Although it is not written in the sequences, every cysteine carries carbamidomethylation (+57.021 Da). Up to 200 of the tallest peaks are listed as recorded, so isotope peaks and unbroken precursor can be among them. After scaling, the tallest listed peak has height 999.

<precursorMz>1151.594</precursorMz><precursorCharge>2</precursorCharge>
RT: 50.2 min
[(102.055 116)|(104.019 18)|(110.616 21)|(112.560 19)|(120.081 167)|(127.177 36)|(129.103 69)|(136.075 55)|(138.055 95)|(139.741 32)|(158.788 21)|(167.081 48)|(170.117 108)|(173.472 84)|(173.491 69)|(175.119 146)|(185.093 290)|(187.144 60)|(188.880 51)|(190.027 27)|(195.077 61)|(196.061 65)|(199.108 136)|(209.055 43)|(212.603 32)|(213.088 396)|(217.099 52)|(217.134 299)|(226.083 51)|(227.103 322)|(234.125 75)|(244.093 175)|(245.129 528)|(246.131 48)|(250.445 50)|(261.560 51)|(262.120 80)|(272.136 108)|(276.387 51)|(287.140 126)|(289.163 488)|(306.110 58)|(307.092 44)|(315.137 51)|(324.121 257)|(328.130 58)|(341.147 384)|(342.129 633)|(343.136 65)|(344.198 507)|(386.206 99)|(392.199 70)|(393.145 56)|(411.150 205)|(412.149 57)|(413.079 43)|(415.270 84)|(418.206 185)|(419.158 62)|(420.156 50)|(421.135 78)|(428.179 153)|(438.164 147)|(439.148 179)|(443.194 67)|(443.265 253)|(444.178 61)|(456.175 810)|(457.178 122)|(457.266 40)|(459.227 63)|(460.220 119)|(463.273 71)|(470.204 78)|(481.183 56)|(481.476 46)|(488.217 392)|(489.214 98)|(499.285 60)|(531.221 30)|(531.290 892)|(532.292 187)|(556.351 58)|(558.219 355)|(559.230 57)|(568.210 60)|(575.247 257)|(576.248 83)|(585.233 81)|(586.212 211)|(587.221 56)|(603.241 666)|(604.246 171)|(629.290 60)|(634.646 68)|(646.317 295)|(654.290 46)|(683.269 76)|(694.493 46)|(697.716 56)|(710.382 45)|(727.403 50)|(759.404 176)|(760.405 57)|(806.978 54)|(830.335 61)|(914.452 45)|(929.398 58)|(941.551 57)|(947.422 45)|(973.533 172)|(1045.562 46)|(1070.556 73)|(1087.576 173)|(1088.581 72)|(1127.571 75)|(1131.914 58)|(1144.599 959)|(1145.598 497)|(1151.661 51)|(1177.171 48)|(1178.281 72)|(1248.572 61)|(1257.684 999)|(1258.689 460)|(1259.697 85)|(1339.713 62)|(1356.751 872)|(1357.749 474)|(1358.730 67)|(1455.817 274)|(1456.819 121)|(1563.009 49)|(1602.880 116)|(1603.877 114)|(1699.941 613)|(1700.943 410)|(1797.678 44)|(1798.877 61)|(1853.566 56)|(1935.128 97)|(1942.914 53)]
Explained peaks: 102.06 = imm. E, 120.08 = imm. F, 175.12 = y(1), 185.09 = a(2), 195.08 = b(2)-H2O, 199.11 = internal PE-CO, 213.09 = b(2), 217.13 = internal FP-CO, 226.08 = internal EN-H2O, 227.10 = internal PE, 234.13 = internal NF-CO, 244.09 = internal EN, 245.13 = internal FP, 246.13 = internal FP isotope, 262.12 = internal NF, 272.14 = y(2)-NH3, 289.16 = y(2), 324.12 = b(3)-H2O, 341.15 = internal PEN, 342.13 = b(3), 343.14 = b(3) isotope, 344.20 = internal PFV, 386.21 = internal GNK(hib), 392.20 = internal FPF, 418.21 = y(3), 428.18 = a(4), 438.16 = b(4)-H2O, 439.15 = b(4)-NH3, 443.27 = internal PFVV, 456.18 = b(4), 457.18 = b(4) isotope, 488.22 = internal PENF, 499.29 = internal LGNK(hib), 531.29 = y(4), 532.29 = y(4) isotope, 556.35 = internal PFVVL, 575.25 = a(5), 576.25 = a(5) isotope, 585.23 = b(5)-H2O, 586.21 = b(5)-NH3, 587.22 = b(5)-NH3 isotope, 603.24 = b(5), 604.25 = b(5) isotope, 629.29 = y(5)-NH3, 646.32 = y(5), 683.27 = b(6)-NH3, 759.40 = y(6), 760.41 = y(6) isotope, 830.34 = b(7)-NH3, 929.40 = b(8)-NH3, 973.53 = y(7), 1070.56 = y(8)-NH3, 1087.58 = y(8), 1088.58 = y(8) isotope, 1127.57 = y(9)-NH3, 1144.60 = y(9), 1145.60 = y(9) isotope, 1257.68 = y(10), 1258.69 = y(10) isotope, 1259.70 = y(10) 2nd isotope, 1339.71 = y(11)-NH3, 1356.75 = y(11), 1357.75 = y(11) isotope, 1455.82 = y(12), 1456.82 = y(12) isotope, 1602.88 = y(13), 1603.88 = y(13) isotope, 1699.94 = y(14), 1700.94 = y(14) isotope
Possible peptides:
1. DPENFPFVVLGNK(hib)IDLENR (prob. 0.90)
Mods: hydroxyisobutyrylation on K13
Monoisotopic mass: 2301.1641 Da
Matched intensity: 80%
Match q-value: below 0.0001

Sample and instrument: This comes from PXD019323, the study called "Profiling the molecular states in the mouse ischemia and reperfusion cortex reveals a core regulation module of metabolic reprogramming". Sample: Mus musculus. The digest was prepared with trypsin. Spectra were recorded on Q Exactive Plus using HCD fragmentation.